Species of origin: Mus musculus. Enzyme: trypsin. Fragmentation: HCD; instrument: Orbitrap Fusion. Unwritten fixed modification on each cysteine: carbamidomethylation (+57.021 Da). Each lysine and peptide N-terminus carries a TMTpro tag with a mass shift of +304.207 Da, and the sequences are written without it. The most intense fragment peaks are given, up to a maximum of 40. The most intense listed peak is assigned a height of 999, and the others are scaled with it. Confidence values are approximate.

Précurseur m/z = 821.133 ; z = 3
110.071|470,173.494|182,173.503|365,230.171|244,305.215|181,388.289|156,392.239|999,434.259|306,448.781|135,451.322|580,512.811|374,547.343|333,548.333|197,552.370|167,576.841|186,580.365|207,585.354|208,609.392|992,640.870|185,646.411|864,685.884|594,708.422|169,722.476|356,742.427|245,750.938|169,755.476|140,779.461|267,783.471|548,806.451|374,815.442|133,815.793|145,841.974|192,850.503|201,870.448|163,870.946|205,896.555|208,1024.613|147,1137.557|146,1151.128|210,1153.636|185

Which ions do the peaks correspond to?
451.322 (y1) | 580.365 (y2) | 708.422 (y3) | 779.461 (y4) | 850.503 (y5) | 685.884 (b6(2+)) | 742.427 (b7(2+)) | 806.451 (b8(2+)) | 841.974 (b9(2+)) | 305.215 (cleaved tag)

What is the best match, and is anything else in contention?
1. NKENFELQAAQEK [99%]
Looks chimeric with: EIVHIQAGQCGNQIGTK (3+, m/z 821.12): 547.343 (b2) | 552.370 (y2) | 609.392 (y3) | 646.411 (b3) | 722.476 (y4) | 783.471 (b4) | 896.555 (b5) | 1024.613 (b6)